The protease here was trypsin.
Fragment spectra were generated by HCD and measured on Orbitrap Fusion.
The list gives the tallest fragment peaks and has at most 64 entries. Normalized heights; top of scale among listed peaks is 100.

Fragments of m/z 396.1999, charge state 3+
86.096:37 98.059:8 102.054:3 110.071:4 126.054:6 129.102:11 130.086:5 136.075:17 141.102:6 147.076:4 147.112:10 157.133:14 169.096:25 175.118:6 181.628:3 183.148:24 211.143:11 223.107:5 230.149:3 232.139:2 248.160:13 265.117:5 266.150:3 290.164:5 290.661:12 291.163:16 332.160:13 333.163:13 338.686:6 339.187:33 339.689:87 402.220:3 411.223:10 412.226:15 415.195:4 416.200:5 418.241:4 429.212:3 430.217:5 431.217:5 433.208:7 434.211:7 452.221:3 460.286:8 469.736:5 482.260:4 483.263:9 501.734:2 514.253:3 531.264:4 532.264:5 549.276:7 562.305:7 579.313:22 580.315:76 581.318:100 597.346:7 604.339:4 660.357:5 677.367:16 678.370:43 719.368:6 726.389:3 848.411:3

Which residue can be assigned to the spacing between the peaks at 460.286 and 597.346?
Here the gap is 137.060, a match for histidine (H) with its residue mass of 137.059.

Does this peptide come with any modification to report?
Yes, the peptide bears oxidation on M3.

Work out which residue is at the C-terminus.
That is arginine (R).

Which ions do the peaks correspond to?
mz,ion
175.12,y1
460.29,y4
597.35,y5
726.39,y6
501.73,y8(2+)
332.16,b3
580.32,y5-NH3
290.66,y5-NH3(2+)
469.74,y8-CH4SO(2+)
549.28,y9-H2O(2+)
157.13,a2
86.10,L/I immonium
102.05,E immonium
110.07,H immonium

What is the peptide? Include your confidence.
AIM[Oxidation]EEHTLAR
Estimated probability: 98%

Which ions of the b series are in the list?
b3.

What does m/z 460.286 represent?
Ion: y4. m/z: 460.286. Corresponds to the last 4 residues (TLAR), charge 1+.

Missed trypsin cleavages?
Missed sites: 0.

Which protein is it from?
Cytochrome P450 98A3 (CYP98A3, O22203), residues 252 to 261 (not unique: other genes encoding it, 1).